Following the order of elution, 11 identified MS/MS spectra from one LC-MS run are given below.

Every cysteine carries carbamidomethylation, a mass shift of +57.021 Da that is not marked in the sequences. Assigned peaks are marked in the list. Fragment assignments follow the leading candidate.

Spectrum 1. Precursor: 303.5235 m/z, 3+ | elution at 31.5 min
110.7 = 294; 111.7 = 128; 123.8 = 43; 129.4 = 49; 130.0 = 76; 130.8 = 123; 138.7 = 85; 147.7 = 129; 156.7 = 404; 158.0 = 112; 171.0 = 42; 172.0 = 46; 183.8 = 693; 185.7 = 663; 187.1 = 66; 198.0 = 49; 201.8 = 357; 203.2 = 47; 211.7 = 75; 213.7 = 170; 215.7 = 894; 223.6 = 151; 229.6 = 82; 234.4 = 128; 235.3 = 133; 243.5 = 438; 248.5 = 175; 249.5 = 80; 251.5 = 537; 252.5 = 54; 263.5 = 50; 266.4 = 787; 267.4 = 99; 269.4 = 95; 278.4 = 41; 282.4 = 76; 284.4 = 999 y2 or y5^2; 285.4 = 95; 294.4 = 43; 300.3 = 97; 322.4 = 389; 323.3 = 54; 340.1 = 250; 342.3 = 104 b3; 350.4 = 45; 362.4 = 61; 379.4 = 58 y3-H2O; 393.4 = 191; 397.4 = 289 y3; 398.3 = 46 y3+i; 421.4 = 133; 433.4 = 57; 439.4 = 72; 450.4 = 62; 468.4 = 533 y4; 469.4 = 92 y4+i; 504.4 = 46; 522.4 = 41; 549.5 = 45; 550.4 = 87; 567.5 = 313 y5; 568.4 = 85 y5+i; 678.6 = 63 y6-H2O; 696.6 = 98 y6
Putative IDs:
  VLEVALHK, 98%
PTMs: none
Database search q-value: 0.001

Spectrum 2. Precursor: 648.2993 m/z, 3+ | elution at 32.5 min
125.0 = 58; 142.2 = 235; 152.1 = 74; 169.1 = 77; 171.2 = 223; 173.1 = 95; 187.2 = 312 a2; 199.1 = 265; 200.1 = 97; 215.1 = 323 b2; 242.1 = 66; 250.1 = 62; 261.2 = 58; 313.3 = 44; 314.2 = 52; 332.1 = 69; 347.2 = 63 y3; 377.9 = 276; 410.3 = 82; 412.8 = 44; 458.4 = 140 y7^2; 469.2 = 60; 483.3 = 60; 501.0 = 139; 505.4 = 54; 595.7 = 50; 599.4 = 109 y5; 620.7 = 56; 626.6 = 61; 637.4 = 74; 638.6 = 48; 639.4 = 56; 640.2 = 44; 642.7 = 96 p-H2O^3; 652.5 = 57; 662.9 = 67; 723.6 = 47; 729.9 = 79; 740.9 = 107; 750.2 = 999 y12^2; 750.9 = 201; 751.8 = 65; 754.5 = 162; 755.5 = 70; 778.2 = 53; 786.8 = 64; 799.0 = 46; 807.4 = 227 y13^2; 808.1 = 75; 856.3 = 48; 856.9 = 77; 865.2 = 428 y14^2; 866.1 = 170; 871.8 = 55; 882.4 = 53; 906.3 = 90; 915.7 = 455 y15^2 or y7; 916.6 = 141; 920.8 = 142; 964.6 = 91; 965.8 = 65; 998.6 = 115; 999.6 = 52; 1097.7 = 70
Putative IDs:
  LTDDPEEIDCRHDSIK, 99%
PTMs: only the fixed ones
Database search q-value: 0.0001

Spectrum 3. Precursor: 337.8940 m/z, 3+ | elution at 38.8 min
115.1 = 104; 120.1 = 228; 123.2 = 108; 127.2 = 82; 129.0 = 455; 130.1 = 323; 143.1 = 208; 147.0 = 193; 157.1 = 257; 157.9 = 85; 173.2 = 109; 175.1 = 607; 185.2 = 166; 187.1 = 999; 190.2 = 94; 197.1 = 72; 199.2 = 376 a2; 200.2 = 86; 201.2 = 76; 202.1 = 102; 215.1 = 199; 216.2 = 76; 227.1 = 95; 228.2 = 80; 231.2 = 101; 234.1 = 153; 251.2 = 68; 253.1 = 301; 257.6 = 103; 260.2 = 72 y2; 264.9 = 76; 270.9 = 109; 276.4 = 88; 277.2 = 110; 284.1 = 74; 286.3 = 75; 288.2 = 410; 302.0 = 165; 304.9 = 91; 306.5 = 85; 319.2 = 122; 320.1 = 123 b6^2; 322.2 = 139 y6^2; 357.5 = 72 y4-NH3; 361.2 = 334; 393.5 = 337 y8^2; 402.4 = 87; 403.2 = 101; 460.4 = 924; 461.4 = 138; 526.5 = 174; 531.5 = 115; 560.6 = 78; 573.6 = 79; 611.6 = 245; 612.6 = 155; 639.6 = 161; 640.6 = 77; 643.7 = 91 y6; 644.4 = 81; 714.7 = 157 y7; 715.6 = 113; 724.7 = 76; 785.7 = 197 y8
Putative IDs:
  LLAALRGGIK, 95%
PTMs: none
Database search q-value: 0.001

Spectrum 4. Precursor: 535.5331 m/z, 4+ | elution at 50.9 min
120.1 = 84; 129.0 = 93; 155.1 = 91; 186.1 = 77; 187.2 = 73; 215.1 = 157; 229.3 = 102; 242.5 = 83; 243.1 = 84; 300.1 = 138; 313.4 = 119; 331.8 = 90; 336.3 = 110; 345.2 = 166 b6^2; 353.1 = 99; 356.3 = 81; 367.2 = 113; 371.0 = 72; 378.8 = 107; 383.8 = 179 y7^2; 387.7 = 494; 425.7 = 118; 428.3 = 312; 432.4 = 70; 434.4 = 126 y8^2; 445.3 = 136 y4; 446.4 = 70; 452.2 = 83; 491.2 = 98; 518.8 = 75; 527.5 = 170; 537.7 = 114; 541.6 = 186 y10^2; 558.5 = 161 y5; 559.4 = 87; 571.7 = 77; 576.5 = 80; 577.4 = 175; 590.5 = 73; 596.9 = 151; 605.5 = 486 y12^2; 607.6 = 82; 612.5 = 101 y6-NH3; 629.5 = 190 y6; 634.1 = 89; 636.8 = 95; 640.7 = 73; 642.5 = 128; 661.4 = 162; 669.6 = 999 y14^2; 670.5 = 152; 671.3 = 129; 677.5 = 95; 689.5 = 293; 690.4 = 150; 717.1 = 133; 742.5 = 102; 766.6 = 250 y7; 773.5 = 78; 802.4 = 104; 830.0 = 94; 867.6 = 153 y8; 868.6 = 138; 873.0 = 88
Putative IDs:
  IGRDCSIGAGATLTHALVGNR, 99%
PTMs: only the fixed ones
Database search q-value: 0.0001

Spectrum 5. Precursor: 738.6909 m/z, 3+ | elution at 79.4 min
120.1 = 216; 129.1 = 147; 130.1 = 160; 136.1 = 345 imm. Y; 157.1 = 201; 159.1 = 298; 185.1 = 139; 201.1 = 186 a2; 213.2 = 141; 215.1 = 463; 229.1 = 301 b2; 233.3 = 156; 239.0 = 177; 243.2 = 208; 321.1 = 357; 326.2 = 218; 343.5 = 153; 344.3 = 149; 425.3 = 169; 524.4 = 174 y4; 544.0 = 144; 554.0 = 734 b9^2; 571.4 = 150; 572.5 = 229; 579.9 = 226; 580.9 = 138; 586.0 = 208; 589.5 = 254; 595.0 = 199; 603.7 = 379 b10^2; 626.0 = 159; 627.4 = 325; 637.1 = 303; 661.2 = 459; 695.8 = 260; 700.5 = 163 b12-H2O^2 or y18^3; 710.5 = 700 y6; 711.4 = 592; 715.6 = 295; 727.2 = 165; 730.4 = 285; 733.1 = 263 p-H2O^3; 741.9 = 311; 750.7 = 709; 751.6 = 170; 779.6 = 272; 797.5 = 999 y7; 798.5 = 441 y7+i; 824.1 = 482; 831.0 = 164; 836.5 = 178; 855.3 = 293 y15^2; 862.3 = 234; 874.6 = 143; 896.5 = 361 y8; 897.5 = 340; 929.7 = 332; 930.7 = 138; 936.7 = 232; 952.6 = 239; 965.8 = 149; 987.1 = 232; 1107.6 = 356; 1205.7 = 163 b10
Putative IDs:
  DLYNKDLDEVLVSGEDAYR, 99%
PTMs: none
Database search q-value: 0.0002

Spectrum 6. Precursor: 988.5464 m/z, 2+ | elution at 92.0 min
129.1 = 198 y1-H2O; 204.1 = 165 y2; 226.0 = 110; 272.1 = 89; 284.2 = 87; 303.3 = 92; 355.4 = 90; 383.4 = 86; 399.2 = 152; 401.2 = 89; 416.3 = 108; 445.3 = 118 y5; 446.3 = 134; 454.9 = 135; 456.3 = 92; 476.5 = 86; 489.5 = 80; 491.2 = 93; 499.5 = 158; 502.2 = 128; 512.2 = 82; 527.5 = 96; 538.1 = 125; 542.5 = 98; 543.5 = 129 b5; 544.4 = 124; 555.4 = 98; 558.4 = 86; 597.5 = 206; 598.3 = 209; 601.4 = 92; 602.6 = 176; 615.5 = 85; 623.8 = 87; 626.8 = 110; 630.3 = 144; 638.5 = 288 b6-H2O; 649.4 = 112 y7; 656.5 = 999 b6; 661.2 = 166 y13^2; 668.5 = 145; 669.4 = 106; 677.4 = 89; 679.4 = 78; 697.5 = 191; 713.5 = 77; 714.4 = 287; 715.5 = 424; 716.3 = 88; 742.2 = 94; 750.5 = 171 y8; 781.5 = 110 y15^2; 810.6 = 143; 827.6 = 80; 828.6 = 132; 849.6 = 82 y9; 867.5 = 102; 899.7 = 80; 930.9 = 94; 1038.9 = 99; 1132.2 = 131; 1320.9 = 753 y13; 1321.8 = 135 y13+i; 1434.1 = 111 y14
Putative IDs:
  SLVDKIPCTIVTGFLGAGK, 90%
PTMs: only the fixed ones
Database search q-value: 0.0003

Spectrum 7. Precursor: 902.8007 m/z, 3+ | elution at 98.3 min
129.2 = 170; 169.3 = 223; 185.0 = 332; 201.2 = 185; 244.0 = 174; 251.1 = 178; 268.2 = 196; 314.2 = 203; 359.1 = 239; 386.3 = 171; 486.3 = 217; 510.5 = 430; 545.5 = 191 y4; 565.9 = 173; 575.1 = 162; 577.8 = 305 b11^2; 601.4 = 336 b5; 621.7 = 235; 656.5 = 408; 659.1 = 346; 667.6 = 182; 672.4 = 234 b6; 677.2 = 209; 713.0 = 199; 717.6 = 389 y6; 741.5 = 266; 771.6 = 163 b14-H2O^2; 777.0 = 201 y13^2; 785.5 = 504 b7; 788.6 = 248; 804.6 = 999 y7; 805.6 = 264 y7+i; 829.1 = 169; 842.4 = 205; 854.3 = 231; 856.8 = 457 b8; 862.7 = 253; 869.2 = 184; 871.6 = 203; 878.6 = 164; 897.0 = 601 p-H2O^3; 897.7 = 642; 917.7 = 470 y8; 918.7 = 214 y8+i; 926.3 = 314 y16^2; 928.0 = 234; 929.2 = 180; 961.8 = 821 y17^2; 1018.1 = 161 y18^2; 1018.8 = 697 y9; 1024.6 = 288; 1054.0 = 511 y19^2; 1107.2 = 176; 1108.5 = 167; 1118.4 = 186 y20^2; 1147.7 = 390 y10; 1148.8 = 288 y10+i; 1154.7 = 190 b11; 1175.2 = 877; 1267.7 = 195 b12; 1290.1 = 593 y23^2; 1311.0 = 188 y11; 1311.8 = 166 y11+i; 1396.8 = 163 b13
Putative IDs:
  KDDLEALAQGLLEYETLSGDEIRK, 99%
PTMs: none
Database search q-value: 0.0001

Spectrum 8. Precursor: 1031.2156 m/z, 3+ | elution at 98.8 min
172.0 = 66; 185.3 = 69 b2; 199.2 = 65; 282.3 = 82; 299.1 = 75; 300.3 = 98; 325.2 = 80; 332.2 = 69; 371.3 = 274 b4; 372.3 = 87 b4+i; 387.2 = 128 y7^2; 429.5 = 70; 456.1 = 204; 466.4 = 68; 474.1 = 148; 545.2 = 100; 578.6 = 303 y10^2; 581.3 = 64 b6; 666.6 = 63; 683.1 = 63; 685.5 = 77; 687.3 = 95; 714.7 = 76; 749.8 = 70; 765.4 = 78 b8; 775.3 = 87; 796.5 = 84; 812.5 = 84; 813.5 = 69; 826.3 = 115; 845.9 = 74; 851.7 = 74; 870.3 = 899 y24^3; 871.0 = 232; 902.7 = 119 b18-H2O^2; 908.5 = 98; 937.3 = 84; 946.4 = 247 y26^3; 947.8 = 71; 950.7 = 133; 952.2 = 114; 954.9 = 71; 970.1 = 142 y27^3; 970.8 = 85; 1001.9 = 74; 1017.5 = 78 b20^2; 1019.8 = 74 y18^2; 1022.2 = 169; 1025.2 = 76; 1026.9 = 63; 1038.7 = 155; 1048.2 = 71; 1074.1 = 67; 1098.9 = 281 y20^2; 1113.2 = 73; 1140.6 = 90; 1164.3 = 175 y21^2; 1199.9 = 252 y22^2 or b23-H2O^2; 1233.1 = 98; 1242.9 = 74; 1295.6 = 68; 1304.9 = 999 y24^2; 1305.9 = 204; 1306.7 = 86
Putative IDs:
  ALADLPLAMSAHVVFTALDPERPATLSER, 90%
PTMs: none
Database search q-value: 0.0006

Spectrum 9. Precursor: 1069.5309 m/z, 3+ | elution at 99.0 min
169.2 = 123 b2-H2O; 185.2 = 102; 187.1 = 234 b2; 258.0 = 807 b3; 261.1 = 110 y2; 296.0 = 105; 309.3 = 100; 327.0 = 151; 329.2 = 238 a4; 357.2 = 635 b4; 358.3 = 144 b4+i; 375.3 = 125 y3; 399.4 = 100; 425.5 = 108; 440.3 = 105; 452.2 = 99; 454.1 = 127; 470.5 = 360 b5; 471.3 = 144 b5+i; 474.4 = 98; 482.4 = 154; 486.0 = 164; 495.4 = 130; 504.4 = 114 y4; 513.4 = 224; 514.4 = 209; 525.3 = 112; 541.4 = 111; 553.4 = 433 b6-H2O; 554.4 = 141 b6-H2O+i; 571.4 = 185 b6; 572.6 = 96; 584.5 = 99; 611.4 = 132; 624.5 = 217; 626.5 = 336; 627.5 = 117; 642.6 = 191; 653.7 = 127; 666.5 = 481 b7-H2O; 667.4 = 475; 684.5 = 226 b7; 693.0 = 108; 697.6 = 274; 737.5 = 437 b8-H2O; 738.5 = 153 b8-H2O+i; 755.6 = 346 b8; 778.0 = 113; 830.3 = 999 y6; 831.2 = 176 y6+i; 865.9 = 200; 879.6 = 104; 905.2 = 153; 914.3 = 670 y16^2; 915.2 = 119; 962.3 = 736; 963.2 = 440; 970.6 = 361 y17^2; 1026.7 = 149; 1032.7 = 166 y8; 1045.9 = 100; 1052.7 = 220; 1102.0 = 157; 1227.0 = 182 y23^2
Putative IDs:
  DAAVLTLAPSAAGEIPAPTDEALTTYYENNK, 99%
PTMs: none
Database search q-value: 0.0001

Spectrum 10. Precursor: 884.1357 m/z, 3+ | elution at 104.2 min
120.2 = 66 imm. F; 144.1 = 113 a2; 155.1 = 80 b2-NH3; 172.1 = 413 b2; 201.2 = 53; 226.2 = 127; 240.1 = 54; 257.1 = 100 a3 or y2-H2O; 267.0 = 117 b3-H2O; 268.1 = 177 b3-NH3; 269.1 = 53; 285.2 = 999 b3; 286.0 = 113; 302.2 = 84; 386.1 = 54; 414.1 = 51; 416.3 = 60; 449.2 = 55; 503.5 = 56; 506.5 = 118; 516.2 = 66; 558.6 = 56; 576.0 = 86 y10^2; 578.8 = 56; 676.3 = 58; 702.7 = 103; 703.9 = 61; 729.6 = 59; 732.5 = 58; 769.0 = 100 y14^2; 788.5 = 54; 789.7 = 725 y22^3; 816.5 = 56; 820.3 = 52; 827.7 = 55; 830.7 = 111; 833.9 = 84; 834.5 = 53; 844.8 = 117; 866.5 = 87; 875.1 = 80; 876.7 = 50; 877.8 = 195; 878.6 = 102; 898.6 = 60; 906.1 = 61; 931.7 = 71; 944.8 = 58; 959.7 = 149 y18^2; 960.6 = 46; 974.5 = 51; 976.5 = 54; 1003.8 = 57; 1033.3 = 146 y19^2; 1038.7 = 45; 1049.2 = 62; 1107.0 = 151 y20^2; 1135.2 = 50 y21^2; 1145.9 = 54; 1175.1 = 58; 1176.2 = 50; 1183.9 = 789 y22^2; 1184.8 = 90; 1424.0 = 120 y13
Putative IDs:
  NGIPGFFGPVQISDAFNLDLTATKK, 90%
PTMs: none
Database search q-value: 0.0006

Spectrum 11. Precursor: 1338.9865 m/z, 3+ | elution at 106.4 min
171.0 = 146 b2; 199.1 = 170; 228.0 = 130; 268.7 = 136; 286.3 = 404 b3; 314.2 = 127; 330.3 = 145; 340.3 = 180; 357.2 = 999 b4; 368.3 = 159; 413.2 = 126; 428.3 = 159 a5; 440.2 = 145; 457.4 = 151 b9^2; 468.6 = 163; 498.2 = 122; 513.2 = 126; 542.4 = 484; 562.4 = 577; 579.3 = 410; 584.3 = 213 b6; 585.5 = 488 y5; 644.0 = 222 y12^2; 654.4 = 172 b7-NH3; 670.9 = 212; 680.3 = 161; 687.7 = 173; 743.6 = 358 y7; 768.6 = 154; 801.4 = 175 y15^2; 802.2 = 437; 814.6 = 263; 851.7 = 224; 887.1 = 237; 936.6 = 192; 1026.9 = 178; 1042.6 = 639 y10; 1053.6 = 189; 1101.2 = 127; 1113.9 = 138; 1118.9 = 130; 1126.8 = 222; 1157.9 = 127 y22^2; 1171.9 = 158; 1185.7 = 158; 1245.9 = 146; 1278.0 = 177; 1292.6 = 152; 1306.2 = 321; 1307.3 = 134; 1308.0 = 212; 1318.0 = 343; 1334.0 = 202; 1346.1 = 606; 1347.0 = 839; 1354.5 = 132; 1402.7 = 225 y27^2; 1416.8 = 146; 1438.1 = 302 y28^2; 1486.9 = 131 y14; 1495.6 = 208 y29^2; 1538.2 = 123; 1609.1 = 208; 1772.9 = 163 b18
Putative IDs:
  AVDAVQSEILDAIGGM[+15.9949]DAEDQVAVDEAMIALDGTPNKAR, 90%
PTMs: oxidation on M16
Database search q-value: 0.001

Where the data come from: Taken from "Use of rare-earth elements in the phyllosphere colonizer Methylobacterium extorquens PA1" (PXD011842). The material is from Methylorubrum extorquens PA1. Experimental condition: strain: PA1; material: bacterial cells. Protease for the digest: trypsin. The mass spectrometer used was Orbitrap Fusion, with HCD as the fragmentation method. The fragment scans are low resolution (about ±0.5 m/z).